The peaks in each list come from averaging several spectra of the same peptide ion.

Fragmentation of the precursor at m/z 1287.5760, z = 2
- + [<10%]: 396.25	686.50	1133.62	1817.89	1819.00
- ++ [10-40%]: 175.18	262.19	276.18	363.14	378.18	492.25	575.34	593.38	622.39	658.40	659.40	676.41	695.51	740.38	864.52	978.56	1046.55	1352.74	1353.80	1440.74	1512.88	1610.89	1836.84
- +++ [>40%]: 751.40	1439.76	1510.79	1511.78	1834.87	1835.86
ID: SGFAM(+15.99)TEPQVASSDATNIEC(+57.02)SISR
Conf.: 0.90
Chemical formula: C104H168N30O42S2
Calculated monoisotopic mass: 2573.1374 Da
Explained intensity: 76%
Bond coverage: 11 of 23
Residues whose order the peaks leave open: S1-A4, M5-E7, P8-V10, S13-T16, C20-I22
Peak annotations: {"175.18": "y1", "262.19": "y2", "622.39": "y5", "751.40": "y6", "864.52": "y7", "978.56": "y8", "1352.74": "y12", "1439.76": "y13", "1510.79": "y14", "1834.87": "y17", "363.14": "b4", "740.38": "b7", "1133.62": "y10-NH3", "1817.89": "y17-NH3", "492.25": "b5-H2O", "593.38": "b6-H2O", "1046.55": "b10-H2O", "1353.80": "y12 13C", "1440.74": "y13 13C", "1511.78": "y14 13C", "1819.00": "y17-NH3 13C", "1835.86": "y17 13C"}

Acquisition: organism=Zea mays. Fragmentation technique: HCD. Fragment masses are of low resolution, good to about 0.5 m/z.